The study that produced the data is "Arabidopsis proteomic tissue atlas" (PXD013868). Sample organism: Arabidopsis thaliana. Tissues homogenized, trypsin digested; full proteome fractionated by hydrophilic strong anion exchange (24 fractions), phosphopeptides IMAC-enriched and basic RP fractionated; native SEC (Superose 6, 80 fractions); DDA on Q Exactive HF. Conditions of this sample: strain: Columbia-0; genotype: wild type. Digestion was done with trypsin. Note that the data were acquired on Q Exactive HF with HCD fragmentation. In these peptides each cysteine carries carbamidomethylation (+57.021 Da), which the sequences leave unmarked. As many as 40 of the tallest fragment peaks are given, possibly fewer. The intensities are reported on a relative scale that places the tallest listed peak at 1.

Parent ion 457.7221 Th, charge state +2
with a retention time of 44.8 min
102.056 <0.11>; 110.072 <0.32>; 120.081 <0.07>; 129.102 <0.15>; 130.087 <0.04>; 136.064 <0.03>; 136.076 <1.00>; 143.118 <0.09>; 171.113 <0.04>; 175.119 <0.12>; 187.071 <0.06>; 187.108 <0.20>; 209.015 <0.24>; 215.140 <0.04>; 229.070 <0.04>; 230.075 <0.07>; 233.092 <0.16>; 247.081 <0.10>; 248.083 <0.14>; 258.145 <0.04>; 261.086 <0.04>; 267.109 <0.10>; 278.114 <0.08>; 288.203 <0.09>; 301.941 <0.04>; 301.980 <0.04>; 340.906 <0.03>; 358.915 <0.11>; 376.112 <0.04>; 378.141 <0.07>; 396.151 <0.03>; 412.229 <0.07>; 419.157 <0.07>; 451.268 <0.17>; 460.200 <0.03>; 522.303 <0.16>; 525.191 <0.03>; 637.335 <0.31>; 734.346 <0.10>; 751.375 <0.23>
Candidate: YNDAYLR
How sure: 0.99
Modified residues: none; Formula: C41H59N11O13; Monoisotopic mass: 913.4294 Da; Precursor error: +0.3 ppm; Matched intensity: 49%; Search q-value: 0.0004; Order not fixed by the main ion series: none
Ions assigned: Imm-Y = 136.076, y1 = 175.119, int. DA = 187.071, b2-NH3 = 261.086, b2 = 278.114, y2 = 288.203, b3-NH3 = 376.112, y3 = 451.268, y4 = 522.303, y5 = 637.335, y6-NH3 = 734.346, y6 = 751.375